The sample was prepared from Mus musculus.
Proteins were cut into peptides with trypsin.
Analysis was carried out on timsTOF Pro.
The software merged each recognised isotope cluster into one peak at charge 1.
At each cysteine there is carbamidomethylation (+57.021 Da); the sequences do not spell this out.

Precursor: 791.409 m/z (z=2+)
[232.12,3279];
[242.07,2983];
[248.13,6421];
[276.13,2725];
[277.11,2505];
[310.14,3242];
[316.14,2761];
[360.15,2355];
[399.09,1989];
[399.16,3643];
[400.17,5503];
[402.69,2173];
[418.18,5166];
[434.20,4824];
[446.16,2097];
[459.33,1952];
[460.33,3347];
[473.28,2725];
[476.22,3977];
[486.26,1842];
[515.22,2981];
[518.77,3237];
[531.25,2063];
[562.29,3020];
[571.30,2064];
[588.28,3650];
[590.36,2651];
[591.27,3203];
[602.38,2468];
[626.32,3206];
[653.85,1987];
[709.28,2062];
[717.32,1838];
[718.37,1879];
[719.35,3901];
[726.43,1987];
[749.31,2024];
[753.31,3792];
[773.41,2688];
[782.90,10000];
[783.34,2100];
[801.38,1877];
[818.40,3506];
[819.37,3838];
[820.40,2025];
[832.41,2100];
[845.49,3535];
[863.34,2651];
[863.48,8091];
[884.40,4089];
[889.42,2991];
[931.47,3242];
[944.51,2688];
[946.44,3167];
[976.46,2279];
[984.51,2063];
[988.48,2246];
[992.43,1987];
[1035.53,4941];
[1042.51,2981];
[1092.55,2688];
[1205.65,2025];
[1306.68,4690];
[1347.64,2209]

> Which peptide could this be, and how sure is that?
QFTGLGDCIMKIAK, probability 99%

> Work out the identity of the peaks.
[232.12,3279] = ?;
[242.07,2983] = ?;
[248.13,6421] = a2;
[276.13,2725] = b2;
[277.11,2505] = ?;
[310.14,3242] = ?;
[316.14,2761] = ?;
[360.15,2355] = b3-NH3;
[399.09,1989] = ?;
[399.16,3643] = ?;
[400.17,5503] = ?;
[402.69,2173] = ?;
[418.18,5166] = ?;
[434.20,4824] = b4;
[446.16,2097] = LGDC internal;
[459.33,1952] = y4;
[460.33,3347] = ?;
[473.28,2725] = ?;
[476.22,3977] = ?;
[486.26,1842] = ?;
[515.22,2981] = ?;
[518.77,3237] = ?;
[531.25,2063] = ?;
[562.29,3020] = ?;
[571.30,2064] = ?;
[588.28,3650] = ?;
[590.36,2651] = y5;
[591.27,3203] = ?;
[602.38,2468] = ?;
[626.32,3206] = ?;
[653.85,1987] = y12^2;
[709.28,2062] = ?;
[717.32,1838] = ?;
[718.37,1879] = y13-H2O^2;
[719.35,3901] = ?;
[726.43,1987] = ?;
[749.31,2024] = ?;
[753.31,3792] = ?;
[773.41,2688] = ?;
[782.90,10000] = p-NH3^2;
[783.34,2100] = ?;
[801.38,1877] = ?;
[818.40,3506] = ?;
[819.37,3838] = ?;
[820.40,2025] = ?;
[832.41,2100] = ?;
[845.49,3535] = ?;
[863.34,2651] = ?;
[863.48,8091] = y7;
[884.40,4089] = ?;
[889.42,2991] = ?;
[931.47,3242] = ?;
[944.51,2688] = ?;
[946.44,3167] = ?;
[976.46,2279] = ?;
[984.51,2063] = ?;
[988.48,2246] = ?;
[992.43,1987] = b9;
[1035.53,4941] = y9;
[1042.51,2981] = ?;
[1092.55,2688] = ?;
[1205.65,2025] = y11;
[1306.68,4690] = y12;
[1347.64,2209] = b12-NH3